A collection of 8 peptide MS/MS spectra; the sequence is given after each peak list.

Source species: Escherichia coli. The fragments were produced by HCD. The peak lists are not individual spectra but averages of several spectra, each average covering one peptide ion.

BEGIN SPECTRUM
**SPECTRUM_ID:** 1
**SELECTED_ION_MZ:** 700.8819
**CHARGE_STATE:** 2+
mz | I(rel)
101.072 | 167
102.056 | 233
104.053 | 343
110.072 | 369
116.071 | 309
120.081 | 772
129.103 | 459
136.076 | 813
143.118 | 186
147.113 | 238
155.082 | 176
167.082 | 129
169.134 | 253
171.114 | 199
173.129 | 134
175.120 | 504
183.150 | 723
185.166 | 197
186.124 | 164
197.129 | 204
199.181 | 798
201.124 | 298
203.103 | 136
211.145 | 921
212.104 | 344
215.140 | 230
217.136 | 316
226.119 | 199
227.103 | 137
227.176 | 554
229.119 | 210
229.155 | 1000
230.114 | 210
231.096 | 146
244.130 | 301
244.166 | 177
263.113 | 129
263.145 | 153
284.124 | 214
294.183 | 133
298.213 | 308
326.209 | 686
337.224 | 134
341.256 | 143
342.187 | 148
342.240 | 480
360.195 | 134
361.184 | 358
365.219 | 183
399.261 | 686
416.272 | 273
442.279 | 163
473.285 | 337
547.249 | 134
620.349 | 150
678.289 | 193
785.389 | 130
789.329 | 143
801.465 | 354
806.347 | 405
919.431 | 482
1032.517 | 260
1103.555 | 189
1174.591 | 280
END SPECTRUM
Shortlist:
* LLAALIQMADGER (0.99)
Share of listed intensity explained: 27%
Order not shown by the fragments: A9-D10, G11-E12
Fragment ions: immonium Q at 101.07, immonium E at 102.06, immonium M at 104.05, y1 at 175.12, a2 at 199.18, b2 at 227.18, b3 at 298.21, y3 at 361.18, y5 at 547.25, y6 at 678.29, y7-NH3 at 789.33, y7 at 806.35, y8 at 919.43, y9 at 1032.52, y10 at 1103.56, y11 at 1174.59

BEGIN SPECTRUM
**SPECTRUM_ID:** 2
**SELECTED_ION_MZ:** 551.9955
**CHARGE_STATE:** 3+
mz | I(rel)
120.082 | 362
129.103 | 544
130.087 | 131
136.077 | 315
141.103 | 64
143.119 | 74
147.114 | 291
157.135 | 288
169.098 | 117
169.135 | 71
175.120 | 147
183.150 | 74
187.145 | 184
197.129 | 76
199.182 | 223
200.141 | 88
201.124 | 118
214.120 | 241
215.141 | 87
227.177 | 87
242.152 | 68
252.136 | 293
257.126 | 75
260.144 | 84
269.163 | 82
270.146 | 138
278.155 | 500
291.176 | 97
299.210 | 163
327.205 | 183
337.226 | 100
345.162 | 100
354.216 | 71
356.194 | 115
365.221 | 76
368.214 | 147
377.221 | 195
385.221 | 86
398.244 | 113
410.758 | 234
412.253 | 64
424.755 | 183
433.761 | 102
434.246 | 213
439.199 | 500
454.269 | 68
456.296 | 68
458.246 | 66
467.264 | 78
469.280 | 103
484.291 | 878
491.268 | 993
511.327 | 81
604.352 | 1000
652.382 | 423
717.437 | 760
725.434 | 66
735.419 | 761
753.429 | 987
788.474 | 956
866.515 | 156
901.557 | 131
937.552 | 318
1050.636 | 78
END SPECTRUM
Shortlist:
* KQGAVPATIAIIGGVMK (0.99)
Share of listed intensity explained: 82%
Order not shown by the fragments: K1-A4
Fragment ions: b2-H2O 2+ at 120.08, y1-H2O at 129.10, y1-NH3 at 130.09, int PA-CO at 141.10, y1 at 147.11, int PA at 169.10, int VP-CO at 169.14, int TI-CO at 187.15, int VP at 197.13, int II-CO at 199.18, int GGV at 214.12, int TI at 215.14, int II at 227.18, int PAT-H2O at 252.14, int QGA at 257.13, y2-H2O at 260.14, int PAT at 270.15, y2 at 278.16, b6 2+ at 291.18, int IGGV at 327.21, int GGVM at 345.16, int QGAV at 356.19, b8-H2O 2+ at 368.21, y3 at 377.22, b4 at 385.22, b9-H2O 2+ at 424.76, b9 2+ at 433.76, y4 at 434.25, int PATIA at 454.27, a5 at 456.30, b5-NH3 at 467.26, b10 2+ at 469.28, b5 at 484.29, y5 at 491.27, y6 at 604.35, b7 at 652.38, y7 at 717.44, a8 at 725.43, b8-H2O at 735.42, b8 at 753.43, y8 at 788.47, b9 at 866.52, y9 at 901.56, b10 at 937.55, b11 at 1050.64

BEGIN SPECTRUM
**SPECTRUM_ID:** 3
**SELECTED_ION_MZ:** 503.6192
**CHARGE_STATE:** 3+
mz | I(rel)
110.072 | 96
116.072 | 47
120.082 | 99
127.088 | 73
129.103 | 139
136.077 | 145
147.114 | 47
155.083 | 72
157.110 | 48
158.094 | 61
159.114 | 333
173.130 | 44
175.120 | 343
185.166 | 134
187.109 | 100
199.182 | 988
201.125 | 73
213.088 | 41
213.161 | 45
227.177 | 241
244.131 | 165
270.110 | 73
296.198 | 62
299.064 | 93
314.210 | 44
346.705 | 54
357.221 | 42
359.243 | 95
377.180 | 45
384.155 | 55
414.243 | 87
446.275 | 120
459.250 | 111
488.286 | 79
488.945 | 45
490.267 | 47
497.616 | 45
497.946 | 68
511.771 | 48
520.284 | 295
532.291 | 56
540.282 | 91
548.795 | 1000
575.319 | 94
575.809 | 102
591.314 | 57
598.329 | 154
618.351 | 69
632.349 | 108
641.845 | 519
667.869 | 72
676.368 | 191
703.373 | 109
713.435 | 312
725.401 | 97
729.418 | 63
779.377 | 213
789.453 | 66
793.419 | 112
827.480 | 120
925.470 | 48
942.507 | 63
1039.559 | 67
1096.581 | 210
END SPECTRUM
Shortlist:
* LISVGPDNPKEAIR (0.99)
Share of listed intensity explained: 71%
Order not shown by the fragments: P9-K10, A12-I13
Fragment ions: int GP-CO at 127.09, int GP at 155.08, y1-H2O at 157.11, y1-NH3 at 158.09, int SV-CO at 159.11, int IS-CO at 173.13, y1 at 175.12, int SV at 187.11, a2 at 199.18, int IS at 201.13, int PD at 213.09, b2 at 227.18, int SVG at 244.13, int GPD at 270.11, b3-H2O at 296.20, b3 at 314.21, y6 2+ at 357.22, y3 at 359.24, int GPDN at 384.16, y7 2+ at 414.24, y4 at 488.29, p-H2O 3+ at 497.62, p-NH3 3+ at 497.95, y9-NH3 2+ at 511.77, y9 2+ at 520.28, y10-NH3 2+ at 540.28, y10 2+ at 548.80, b11 2+ at 575.81, y11 2+ at 598.33, y12 2+ at 641.85, b13 2+ at 667.87, y6 at 713.44, y7 at 827.48, y8 at 942.51, y9 at 1039.56, y10 at 1096.58

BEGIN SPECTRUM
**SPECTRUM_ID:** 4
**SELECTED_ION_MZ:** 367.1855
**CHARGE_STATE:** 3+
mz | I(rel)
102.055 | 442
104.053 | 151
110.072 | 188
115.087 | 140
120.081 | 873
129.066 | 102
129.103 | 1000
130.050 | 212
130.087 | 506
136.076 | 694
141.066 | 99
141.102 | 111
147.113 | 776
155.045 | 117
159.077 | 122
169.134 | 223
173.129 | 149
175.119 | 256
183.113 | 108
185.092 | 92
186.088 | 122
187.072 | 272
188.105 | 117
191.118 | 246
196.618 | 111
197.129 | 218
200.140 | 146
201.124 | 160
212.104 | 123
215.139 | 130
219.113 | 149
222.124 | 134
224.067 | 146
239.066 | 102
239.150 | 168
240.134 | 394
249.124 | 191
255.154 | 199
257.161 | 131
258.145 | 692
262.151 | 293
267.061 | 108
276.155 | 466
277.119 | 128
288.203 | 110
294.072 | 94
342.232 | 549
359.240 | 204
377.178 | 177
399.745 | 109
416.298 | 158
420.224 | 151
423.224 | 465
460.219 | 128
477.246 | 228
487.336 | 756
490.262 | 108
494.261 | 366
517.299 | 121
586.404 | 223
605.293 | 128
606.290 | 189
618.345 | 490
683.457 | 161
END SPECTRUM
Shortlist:
* KQYGEAFEK (0.99)
Share of listed intensity explained: 48%
Order not shown by the fragments: K1-Q2
Fragment ions: immonium E at 102.06, b2-H2O 2+ at 120.08, y1-H2O at 129.10, y1-NH3 at 130.09, immonium Y at 136.08, y1 at 147.11, b2-H2O at 239.15, b2-NH3 at 240.13, b2 at 257.16, y2-H2O at 258.15, y2 at 276.16, b3 at 420.22, y3 at 423.22, b4-NH3 at 460.22, b4 at 477.25, y4 at 494.26, y5-H2O at 605.29, b5 at 606.29

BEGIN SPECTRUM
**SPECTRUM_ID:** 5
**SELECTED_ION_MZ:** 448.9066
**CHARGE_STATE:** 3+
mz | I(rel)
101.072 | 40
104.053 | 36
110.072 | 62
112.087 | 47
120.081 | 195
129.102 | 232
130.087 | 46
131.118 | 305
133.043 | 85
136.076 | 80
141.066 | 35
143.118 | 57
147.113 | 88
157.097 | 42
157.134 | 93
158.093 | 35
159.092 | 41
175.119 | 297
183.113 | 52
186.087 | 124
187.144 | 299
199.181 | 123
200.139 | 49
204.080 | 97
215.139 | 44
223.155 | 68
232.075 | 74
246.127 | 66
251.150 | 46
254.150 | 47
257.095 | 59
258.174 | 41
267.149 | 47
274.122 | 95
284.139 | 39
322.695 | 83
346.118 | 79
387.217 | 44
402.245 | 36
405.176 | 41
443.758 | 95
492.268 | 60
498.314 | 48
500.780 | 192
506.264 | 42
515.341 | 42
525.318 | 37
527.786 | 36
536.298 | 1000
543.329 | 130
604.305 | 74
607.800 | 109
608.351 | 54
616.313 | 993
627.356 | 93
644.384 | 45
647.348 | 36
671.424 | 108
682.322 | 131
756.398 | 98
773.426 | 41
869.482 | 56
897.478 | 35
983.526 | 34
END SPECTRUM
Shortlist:
* LC(cam)ANLEEAIRR (0.99)
Share of listed intensity explained: 58%
Order not shown by the fragments: A8-R10
Fragment ions: immonium R-NH3 at 112.09, immonium C(cam) at 133.04, y1-NH3 at 158.09, y1 at 175.12, int AN at 186.09, int C(cam)A-CO at 204.08, int C(cam)A at 232.08, a2 at 246.13, y4 2+ at 258.17, b2 at 274.12, y5 2+ at 322.70, int C(cam)AN at 346.12, y6 2+ at 387.22, y7 2+ at 443.76, y8-NH3 2+ at 492.27, y4-NH3 at 498.31, y8 2+ at 500.78, y4 at 515.34, y9-NH3 2+ at 527.79, y9 2+ at 536.30, y10-NH3 2+ at 607.80, y10 2+ at 616.31, y5-NH3 at 627.36, y5 at 644.38, y6-NH3 at 756.40, y6 at 773.43, y7-NH3 at 869.48, y8-NH3 at 983.53

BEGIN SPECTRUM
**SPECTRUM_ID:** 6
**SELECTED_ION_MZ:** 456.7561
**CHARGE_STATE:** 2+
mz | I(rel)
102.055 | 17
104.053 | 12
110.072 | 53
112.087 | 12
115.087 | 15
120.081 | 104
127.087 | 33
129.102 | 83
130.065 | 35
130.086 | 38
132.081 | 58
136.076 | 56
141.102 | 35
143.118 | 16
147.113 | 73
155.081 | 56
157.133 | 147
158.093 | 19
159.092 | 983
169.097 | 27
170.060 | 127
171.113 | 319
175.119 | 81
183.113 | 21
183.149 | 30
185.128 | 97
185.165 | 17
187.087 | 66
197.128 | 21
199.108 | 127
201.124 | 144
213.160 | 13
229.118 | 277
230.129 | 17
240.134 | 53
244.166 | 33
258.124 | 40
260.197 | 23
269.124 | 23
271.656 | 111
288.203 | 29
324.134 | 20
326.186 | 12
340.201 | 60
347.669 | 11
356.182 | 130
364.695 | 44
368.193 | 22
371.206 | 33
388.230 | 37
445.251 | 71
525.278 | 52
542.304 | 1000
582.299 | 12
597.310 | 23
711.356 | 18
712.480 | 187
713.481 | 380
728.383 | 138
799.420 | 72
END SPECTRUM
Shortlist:
* LAWPGNVR (0.99)
Share of listed intensity explained: 55%
Order not shown by the fragments: N6-V7
Fragment ions: immonium R-NH3 at 112.09, int PG-CO at 127.09, int PG at 155.08, a2 at 157.13, y1-NH3 at 158.09, immonium W at 159.09, y1 at 175.12, b2 at 185.13, int AW-CO at 230.13, int AW at 258.12, int PGN at 269.12, y5 2+ at 271.66, y6-NH3 2+ at 356.18, y6 2+ at 364.70, int PGNV at 368.19, b3 at 371.21, y3 at 388.23, y4 at 445.25, b5 at 525.28, y5 at 542.30, y6-NH3 at 711.36, y6 at 728.38, y7 at 799.42

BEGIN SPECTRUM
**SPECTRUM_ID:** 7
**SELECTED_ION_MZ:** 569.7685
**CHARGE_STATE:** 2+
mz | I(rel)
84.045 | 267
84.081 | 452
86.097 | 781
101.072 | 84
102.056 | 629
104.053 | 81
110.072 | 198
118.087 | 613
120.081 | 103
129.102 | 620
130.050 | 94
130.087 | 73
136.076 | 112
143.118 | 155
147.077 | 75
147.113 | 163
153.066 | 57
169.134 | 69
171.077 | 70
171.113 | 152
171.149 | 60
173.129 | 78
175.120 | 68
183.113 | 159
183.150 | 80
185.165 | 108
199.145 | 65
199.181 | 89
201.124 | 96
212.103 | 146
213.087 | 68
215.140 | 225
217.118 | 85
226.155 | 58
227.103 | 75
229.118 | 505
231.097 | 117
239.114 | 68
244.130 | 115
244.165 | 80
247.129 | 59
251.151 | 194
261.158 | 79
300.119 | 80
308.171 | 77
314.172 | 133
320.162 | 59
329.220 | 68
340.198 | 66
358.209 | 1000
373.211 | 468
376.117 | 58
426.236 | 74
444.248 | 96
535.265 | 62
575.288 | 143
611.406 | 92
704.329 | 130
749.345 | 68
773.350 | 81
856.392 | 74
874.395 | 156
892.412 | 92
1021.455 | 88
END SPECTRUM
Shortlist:
* KTVDMESTEV (0.99)
Share of listed intensity explained: 34%
Order not shown by the fragments: K1-V3, S7-T8
Fragment ions: immonium E-H2O at 84.05, immonium K-NH3 at 84.08, immonium E at 102.06, immonium M at 104.05, y1 at 118.09, y2-H2O at 229.12, y2 at 247.13, b3 at 329.22, int DME at 376.12, b4-H2O at 426.24, b4 at 444.25, b5 at 575.29, b6 at 704.33, b7-H2O at 773.35, b8-H2O at 874.40, b8 at 892.41, b9 at 1021.46

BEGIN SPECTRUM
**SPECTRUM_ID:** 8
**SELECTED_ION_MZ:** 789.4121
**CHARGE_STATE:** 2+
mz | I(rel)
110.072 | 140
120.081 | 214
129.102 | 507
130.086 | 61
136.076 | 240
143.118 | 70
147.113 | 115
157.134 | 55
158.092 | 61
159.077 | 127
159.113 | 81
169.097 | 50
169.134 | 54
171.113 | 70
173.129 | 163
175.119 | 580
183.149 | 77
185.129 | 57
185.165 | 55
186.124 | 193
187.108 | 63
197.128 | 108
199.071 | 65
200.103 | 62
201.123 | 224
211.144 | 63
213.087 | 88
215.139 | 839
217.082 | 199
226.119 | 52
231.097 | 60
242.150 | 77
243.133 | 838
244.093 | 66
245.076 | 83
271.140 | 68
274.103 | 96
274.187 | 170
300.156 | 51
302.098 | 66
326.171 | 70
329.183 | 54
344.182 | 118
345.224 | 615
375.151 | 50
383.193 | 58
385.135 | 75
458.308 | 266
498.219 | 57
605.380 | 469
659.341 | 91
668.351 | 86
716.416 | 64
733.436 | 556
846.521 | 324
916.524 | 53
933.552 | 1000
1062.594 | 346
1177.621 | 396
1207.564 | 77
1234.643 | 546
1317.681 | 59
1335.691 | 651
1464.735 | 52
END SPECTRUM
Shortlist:
* LETGN(deam)ESLQFIAVR (0.99)
Share of listed intensity explained: 81%
Order not shown by the fragments: none
Fragment ions: immonium F at 120.08, int AV-CO at 143.12, int IA-CO at 157.13, y1-NH3 at 158.09, int TG at 159.08, int AV at 171.11, int SL-CO at 173.13, y1 at 175.12, int IA at 185.13, int ES-H2O at 199.07, int SL at 201.12, int ET-H2O at 213.09, a2 at 215.14, int ES at 217.08, int ET at 231.10, int LQ at 242.15, b2 at 243.13, int N(deam)E at 245.08, int TGN(deam) at 274.10, y2 at 274.19, int GN(deam)E at 302.10, b3-H2O at 326.17, int SLQ at 329.18, b3 at 344.18, y3 at 345.22, b4-H2O at 383.19, y4 at 458.31, b5-H2O at 498.22, y5 at 605.38, y12-H2O 2+ at 659.34, y12 2+ at 668.35, y6-NH3 at 716.42, y6 at 733.44, y7 at 846.52, y8-NH3 at 916.52, y8 at 933.55, y9 at 1062.59, y10 at 1177.62, y11 at 1234.64, y12-H2O at 1317.68, y12 at 1335.69, y13 at 1464.74